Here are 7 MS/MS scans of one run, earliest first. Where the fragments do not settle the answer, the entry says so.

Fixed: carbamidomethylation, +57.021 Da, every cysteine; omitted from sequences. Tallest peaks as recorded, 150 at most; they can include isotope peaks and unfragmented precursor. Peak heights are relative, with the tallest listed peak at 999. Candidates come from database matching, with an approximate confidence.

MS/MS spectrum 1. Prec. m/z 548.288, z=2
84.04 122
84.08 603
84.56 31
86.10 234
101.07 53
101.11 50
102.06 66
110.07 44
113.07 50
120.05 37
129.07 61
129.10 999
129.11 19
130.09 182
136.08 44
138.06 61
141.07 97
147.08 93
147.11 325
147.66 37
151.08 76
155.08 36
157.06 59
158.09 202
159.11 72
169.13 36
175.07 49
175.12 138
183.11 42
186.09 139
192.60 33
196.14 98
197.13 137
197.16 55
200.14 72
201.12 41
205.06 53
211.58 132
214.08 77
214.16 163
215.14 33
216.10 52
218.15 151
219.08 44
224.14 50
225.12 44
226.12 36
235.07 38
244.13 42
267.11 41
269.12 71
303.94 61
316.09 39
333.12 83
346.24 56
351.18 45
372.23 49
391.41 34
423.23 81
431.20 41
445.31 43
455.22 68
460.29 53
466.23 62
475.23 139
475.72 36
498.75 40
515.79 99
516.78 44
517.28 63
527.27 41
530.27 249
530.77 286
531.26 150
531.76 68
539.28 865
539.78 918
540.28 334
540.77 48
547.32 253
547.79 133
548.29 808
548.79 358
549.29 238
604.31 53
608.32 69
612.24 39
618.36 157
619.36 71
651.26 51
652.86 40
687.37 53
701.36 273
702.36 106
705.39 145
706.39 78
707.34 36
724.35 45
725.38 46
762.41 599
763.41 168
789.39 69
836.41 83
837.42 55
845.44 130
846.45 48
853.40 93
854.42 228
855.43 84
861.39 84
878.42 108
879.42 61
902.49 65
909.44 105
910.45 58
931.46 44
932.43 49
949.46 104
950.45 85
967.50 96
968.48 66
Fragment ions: 147.11 -> y1, 218.15 -> y2, 346.24 -> y3, 445.31 -> y4, 725.38 -> y6, 854.42 -> y7, 967.50 -> y8, 651.26 -> b5, 878.42 -> b7, 949.46 -> b8, 475.23 -> b8 2+, 129.10 -> y1-H2O, 130.09 -> y1-NH3, 200.14 -> y2-H2O, 201.12 -> y2-NH3, 836.41 -> y7-H2O, 224.14 -> b2-H2O, 225.12 -> b2-NH3, 861.39 -> b7-NH3, 431.20 -> b7-NH3 2+, 931.46 -> b8-H2O, 932.43 -> b8-NH3, 466.23 -> b8-H2O 2+, 101.07 -> a1, 214.16 -> a2, 539.28 -> precursor-H2O 2+, 539.78 -> precursor-NH3 2+, 548.29 -> precursor 2+, 84.04 -> Imm-E-H2O, 84.08 -> Imm-K-NH3, 86.10 -> Imm-L/I, 101.11 -> Imm-K, 102.06 -> Imm-E, 540.28 -> precursor-NH3 2+ M+1, 548.79 -> precursor 2+ M+1, 549.29 -> precursor 2+ M+2, 879.42 -> b7 M+1
Call: QLEEEVKAK + a sodium ion in place of a proton (+21.982 Da) (site open)
P(correct): 90%
Also possible: none
Observed mass: 1094.561 Da

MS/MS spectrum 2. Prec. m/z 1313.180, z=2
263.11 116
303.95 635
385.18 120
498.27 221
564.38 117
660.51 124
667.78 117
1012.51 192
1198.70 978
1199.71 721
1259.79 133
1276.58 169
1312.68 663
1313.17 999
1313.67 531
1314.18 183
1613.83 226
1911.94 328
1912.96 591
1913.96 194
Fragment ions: 1911.94 -> y18, 385.18 -> b5, 498.27 -> b6, 1012.51 -> b11, 1312.68 -> precursor 2+, 1313.17 -> precursor 2+ M+1, 1313.67 -> precursor 2+ M+2, 1314.18 -> precursor 2+ M+3
Call: NAAGAISKPSDSTGPITAKDEVELPR as its M+1 isotope
P(correct): 60%
Also possible: none
Observed mass: 2624.345 Da (M+1 peak)

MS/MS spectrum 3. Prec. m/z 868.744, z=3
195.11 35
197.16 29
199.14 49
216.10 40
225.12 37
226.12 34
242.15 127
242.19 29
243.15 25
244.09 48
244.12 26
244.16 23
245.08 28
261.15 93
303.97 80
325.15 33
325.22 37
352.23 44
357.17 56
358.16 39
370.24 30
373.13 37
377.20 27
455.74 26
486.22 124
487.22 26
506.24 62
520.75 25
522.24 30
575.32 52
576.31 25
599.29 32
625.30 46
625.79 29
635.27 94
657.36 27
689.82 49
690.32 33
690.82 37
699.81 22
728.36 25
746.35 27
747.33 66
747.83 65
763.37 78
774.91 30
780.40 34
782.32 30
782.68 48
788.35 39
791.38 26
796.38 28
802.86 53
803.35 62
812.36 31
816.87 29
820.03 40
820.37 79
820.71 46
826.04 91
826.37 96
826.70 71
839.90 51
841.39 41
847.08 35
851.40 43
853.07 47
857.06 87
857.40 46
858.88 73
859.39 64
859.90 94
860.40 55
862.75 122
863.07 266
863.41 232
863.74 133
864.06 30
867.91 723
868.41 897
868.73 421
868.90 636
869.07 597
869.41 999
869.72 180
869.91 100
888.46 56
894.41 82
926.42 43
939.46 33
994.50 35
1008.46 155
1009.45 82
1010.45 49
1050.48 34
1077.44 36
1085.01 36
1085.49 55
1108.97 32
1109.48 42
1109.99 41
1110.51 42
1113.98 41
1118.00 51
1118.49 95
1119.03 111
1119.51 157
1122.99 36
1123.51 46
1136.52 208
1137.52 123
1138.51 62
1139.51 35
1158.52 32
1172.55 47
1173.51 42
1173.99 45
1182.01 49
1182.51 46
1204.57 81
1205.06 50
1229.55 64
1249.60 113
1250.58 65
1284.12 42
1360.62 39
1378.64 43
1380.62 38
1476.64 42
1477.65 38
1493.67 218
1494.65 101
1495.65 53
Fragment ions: 261.15 -> y2, 575.32 -> y5, 888.46 -> y8, 780.40 -> y14 2+, 1118.00 -> y19 2+, 1182.01 -> y20 2+, 788.35 -> y20 3+, 242.19 -> b2, 370.24 -> b3, 858.88 -> b14 2+, 1122.99 -> b19 2+, 1172.55 -> b20 2+, 1229.55 -> b21 2+, 244.12 -> y2-NH3, 1108.97 -> y19-H2O 2+, 1173.51 -> y20-NH3 2+, 352.23 -> b3-H2O, 1050.48 -> b18-NH3 2+, 1113.98 -> b19-H2O 2+, 862.75 -> precursor-H2O 3+, 863.07 -> precursor-NH3 3+, 863.41 -> precursor-NH3 3+ M+1, 863.74 -> precursor-NH3 3+ M+2, 1118.49 -> y19 2+ M+1, 1182.51 -> y20 2+ M+1
Call: KIQHELEEAEERADIAESQVNK plus a calcium ion in place of two protons (+37.947 Da), site not determined
P(correct): 10%
Also possible: KLQHELEEAEERADIAESQVNK, carrying a calcium ion in place of two protons (+37.947 Da) at an undetermined site (10%)
The I/L forms fit the peaks equally well.
Observed mass: 2603.210 Da

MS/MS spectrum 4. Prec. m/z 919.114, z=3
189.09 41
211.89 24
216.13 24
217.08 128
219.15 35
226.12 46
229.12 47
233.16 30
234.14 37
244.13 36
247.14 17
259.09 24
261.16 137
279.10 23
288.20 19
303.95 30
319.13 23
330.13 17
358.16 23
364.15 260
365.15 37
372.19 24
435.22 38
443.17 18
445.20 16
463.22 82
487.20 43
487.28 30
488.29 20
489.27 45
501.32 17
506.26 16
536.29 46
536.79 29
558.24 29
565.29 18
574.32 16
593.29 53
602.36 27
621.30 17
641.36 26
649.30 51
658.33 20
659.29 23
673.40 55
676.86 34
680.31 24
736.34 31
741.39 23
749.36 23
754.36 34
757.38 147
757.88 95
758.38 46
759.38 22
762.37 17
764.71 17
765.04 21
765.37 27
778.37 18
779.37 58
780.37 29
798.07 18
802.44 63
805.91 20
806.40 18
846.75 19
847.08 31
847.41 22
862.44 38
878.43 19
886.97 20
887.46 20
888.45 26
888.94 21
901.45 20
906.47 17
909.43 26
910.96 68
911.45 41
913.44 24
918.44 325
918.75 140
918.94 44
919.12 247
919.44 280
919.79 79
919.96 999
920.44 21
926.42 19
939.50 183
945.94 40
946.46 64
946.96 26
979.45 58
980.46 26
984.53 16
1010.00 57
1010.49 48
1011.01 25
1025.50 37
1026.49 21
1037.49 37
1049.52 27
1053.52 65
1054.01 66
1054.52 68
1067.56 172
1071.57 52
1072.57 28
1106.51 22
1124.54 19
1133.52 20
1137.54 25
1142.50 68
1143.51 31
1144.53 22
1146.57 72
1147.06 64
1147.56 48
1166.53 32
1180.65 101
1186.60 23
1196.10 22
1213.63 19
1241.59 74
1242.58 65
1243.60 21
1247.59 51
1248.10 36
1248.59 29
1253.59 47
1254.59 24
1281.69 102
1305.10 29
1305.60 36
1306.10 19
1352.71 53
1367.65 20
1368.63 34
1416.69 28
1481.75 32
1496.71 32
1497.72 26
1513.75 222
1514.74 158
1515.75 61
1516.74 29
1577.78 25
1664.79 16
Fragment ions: 261.16 -> y2, 489.27 -> y4, 984.53 -> y8, 1071.57 -> y9, 536.29 -> y9 2+, 1186.60 -> y10, 658.33 -> y11 2+, 1416.69 -> y12, 1513.75 -> y13, 757.38 -> y13 2+, 888.45 -> y15 2+, 945.94 -> y16 2+, 1010.00 -> y17 2+, 1053.52 -> y18 2+, 1146.57 -> y19 2+, 1196.10 -> y20 2+, 846.75 -> y21 3+, 217.08 -> b2, 364.15 -> b3, 463.22 -> b4, 649.30 -> b5, 736.34 -> b6, 979.45 -> b8, 1142.50 -> b9, 1241.59 -> b10, 621.30 -> b10 2+, 1133.52 -> b19 2+, 1247.59 -> b21 2+, 244.13 -> y2-NH3, 372.19 -> y3-H2O, 1496.71 -> y13-NH3, 1137.54 -> y19-H2O 2+, 445.20 -> b4-H2O, 1124.54 -> b19-H2O 2+, 189.09 -> a2, 435.22 -> a4, 216.13 -> internal SK, 219.15 -> internal FV-CO, 229.12 -> internal EV, 247.14 -> internal FV, 279.10 -> internal DY, 358.16 -> internal EVE, 443.17 -> internal PTED, 506.26 -> internal KDYV, 365.15 -> b3 M+1, 536.79 -> y9 2+ M+1, 757.88 -> y13 2+ M+1, 758.38 -> y13 2+ M+2, 847.08 -> y21 3+ M+1, 847.41 -> y21 3+ M+2, 888.94 -> y15 2+ M+1, 980.46 -> b8 M+1, 1054.01 -> y18 2+ M+1, 1054.52 -> y18 2+ M+2, 1072.57 -> y9 M+1, 1143.51 -> b9 M+1, 1248.10 -> b21 2+ M+1, 1497.72 -> y13-NH3 M+1
Call: SEFVWSKDYVPTEDSPRLEVENK as its M+1 isotope
P(correct): 99%
Also possible: none
PTMs: none; Chemical formula: C123H184N30O42; Monoisotopic mass: 2753.3184 Da; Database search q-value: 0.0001; Organism: Mus musculus; Observed mass: 2754.320 Da (M+1 peak)

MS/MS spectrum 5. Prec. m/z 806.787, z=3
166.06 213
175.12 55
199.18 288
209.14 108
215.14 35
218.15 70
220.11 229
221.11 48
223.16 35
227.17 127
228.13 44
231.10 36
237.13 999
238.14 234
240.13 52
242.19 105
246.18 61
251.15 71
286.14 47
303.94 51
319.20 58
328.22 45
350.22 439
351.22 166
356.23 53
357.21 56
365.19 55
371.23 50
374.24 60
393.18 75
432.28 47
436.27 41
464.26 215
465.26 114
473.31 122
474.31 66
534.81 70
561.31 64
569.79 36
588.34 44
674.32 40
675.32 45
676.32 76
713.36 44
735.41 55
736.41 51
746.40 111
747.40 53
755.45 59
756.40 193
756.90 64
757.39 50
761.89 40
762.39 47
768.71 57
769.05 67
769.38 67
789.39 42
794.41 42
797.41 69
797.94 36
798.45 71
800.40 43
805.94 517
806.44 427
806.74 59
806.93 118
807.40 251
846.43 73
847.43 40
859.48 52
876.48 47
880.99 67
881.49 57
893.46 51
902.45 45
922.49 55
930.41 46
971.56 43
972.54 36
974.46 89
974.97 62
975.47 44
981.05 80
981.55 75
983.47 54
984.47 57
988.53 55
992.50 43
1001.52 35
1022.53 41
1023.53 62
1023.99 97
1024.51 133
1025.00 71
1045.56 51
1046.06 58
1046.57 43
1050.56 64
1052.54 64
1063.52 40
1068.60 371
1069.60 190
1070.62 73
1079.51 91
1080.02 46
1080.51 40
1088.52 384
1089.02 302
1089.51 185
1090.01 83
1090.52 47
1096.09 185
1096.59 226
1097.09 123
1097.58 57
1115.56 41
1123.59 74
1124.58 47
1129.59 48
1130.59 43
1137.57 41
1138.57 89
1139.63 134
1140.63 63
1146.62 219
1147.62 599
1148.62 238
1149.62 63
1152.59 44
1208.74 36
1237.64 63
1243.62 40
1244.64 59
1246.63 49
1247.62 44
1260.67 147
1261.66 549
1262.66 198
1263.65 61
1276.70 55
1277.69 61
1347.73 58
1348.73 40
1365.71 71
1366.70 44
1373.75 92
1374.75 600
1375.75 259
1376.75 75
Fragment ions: 971.56 -> y9, 1068.60 -> y10, 534.81 -> y10 2+, 1276.70 -> y12, 1347.73 -> y13, 880.99 -> y17 2+, 981.05 -> y19 2+, 1045.56 -> y20 2+, 1096.09 -> y21 2+, 227.17 -> b2, 328.22 -> b3, 972.54 -> y19-NH3 2+, 199.18 -> a2, 371.23 -> internal SVIA, 881.49 -> y17 2+ M+1, 981.55 -> y19 2+ M+1, 1046.06 -> y20 2+ M+1, 1046.57 -> y20 2+ M+2, 1069.60 -> y10 M+1, 1096.59 -> y21 2+ M+1, 1097.09 -> y21 2+ M+2, 1097.58 -> y21 2+ M+3, 1348.73 -> y13 M+1
Call: LLTETVNSVIAHAPPSAQEALKK as its M+1 isotope
P(correct): 90%
Also possible: none
PTMs: none; Chemical formula: C107H181N29O34; Monoisotopic mass: 2416.3326 Da; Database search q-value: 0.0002; Organism: Mus musculus; Observed mass: 2417.339 Da (M+1 peak)

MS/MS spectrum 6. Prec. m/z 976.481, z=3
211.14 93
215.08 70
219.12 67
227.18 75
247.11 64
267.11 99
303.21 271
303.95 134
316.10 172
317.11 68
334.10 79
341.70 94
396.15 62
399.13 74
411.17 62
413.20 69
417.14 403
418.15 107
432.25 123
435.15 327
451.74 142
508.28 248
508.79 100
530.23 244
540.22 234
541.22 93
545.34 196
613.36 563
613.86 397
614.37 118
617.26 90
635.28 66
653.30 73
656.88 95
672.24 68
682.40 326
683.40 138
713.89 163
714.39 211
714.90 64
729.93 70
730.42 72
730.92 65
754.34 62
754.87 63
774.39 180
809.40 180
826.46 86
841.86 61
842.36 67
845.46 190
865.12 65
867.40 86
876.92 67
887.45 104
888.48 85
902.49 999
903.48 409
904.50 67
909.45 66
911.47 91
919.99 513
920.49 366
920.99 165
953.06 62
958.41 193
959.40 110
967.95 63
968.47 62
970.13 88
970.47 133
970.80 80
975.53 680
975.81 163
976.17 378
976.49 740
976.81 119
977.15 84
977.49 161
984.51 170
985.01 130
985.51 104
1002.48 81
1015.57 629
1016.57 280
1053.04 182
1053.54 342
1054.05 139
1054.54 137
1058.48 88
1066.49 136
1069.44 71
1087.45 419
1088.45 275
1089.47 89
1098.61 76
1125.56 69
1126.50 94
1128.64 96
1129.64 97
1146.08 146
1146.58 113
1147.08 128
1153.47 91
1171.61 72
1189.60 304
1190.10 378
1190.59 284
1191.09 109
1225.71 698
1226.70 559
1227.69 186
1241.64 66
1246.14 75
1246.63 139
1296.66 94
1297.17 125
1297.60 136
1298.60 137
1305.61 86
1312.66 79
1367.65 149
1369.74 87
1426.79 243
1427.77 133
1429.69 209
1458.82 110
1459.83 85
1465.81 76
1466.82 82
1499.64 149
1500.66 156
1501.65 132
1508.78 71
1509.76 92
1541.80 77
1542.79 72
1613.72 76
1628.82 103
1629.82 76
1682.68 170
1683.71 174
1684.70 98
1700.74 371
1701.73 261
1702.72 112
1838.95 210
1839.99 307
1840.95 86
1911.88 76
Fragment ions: 303.21 -> y2, 432.25 -> y3, 545.34 -> y4, 682.40 -> y5, 341.70 -> y5 2+, 845.46 -> y6, 902.49 -> y7, 451.74 -> y7 2+, 1015.57 -> y8, 508.28 -> y8 2+, 1128.64 -> y9, 1225.71 -> y10, 613.36 -> y10 2+, 656.88 -> y11 2+, 1369.74 -> y12, 1426.79 -> y13, 713.89 -> y13 2+, 1541.80 -> y14, 1628.82 -> y15, 1838.95 -> y17, 919.99 -> y17 2+, 984.51 -> y18 2+, 1053.04 -> y19 2+, 1146.08 -> y20 2+, 1189.60 -> y21 2+, 1246.14 -> y22 2+, 1296.66 -> y23 2+, 334.10 -> b3, 435.15 -> b4, 958.41 -> b8, 1087.45 -> b9, 1297.60 -> b11, 1499.64 -> b13, 1700.74 -> b16, 911.47 -> y17-NH3 2+, 316.10 -> b3-H2O, 417.14 -> b4-H2O, 530.23 -> b5-H2O, 617.26 -> b6-H2O, 1069.44 -> b9-H2O, 1682.68 -> b16-H2O, 841.86 -> b16-H2O 2+, 970.13 -> precursor-NH3 3+, 975.81 -> precursor 3+, 211.14 -> internal PL, 227.18 -> internal IL, 267.11 -> internal HE, 317.11 -> internal SDGG, 411.17 -> internal SWH, 413.20 -> internal PLSD, 540.22 -> internal SWHE, 418.15 -> b4-H2O M+1, 508.79 -> y8 2+ M+1, 541.22 -> internal SWHE M+1, 613.86 -> y10 2+ M+1, 614.37 -> y10 2+ M+2, 683.40 -> y5 M+1, 714.39 -> y13 2+ M+1, 714.90 -> y13 2+ M+2, 842.36 -> b16-H2O 2+ M+1, 903.48 -> y7 M+1, 920.49 -> y17 2+ M+1, 920.99 -> y17 2+ M+2, 970.47 -> precursor-NH3 3+ M+1, 970.80 -> precursor-NH3 3+ M+2, 985.01 -> y18 2+ M+1, 985.51 -> y18 2+ M+2, 1016.57 -> y8 M+1, 1053.54 -> y19 2+ M+1, 1054.05 -> y19 2+ M+2, 1054.54 -> y19 2+ M+3, 1088.45 -> b9 M+1, 1129.64 -> y9 M+1, 1146.58 -> y20 2+ M+1, 1147.08 -> y20 2+ M+2, 1190.10 -> y21 2+ M+1, 1226.70 -> y10 M+1, 1246.63 -> y22 2+ M+1, 1298.60 -> b11 M+1, 1500.66 -> b13 M+1, 1629.82 -> y15 M+1, 1701.73 -> b16 M+1, 1702.72 -> b16 M+2
Call: DSMTISWHEPLSDGGSPILGYHIERK as its M+2 isotope
P(correct): 99%
Also possible: none
PTMs: none; Chemical formula: C129H197N35O41S; Monoisotopic mass: 2924.4127 Da; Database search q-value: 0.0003; Organism: Mus musculus; Observed mass: 2926.421 Da (M+2 peak)

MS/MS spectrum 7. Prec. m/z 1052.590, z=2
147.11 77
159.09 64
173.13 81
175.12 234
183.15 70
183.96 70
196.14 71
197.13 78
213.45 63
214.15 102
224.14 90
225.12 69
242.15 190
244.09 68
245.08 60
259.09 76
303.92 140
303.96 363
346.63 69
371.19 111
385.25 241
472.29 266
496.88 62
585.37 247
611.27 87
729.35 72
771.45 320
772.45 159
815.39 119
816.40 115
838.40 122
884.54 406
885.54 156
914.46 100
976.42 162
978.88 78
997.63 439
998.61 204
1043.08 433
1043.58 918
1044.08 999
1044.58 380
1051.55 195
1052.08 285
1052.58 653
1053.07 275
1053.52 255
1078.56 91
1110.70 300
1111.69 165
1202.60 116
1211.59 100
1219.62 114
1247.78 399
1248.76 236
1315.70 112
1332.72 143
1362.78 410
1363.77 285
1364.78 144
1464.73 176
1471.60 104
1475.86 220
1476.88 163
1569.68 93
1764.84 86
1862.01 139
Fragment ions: 175.12 -> y1, 385.25 -> y3, 472.29 -> y4, 585.37 -> y5, 771.45 -> y6, 884.54 -> y7, 997.63 -> y8, 1110.70 -> y9, 1247.78 -> y10, 1362.78 -> y11, 1475.86 -> y12, 1862.01 -> y15, 242.15 -> b2, 371.19 -> b3, 1219.62 -> b10, 1332.72 -> b11, 224.14 -> b2-H2O, 225.12 -> b2-NH3, 611.27 -> b5-NH3, 838.40 -> b7-H2O, 976.42 -> b8-NH3, 1202.60 -> b10-NH3, 1315.70 -> b11-NH3, 214.15 -> a2, 1043.08 -> precursor-H2O 2+, 1043.58 -> precursor-NH3 2+, 1052.08 -> precursor 2+, 259.09 -> internal EE, 159.09 -> Imm-W, 772.45 -> y6 M+1, 885.54 -> y7 M+1, 1044.08 -> precursor-NH3 2+ M+1, 1044.58 -> precursor-NH3 2+ M+2, 1052.58 -> precursor 2+ M+1, 1111.69 -> y9 M+1
Call: QLEEQLDHLLLWLSPIR as its M+1 isotope
P(correct): 99%
Also possible: none
PTMs: none; Chemical formula: C97H155N25O27; Monoisotopic mass: 2102.1524 Da; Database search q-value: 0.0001; Organism: Mus musculus; Observed mass: 2103.165 Da (M+1 peak)

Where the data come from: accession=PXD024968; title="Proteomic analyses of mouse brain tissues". The sample was sourced from Mus musculus. Tissue proteins run briefly into an SDS-PAGE gel, single band excised, trypsin digested; label-free shotgun LC-MS/MS on a Q Exactive HF; Mascot search against mouse SwissProt. The enzyme used for digestion was trypsin. Acquisition: HCD on Q Exactive HF.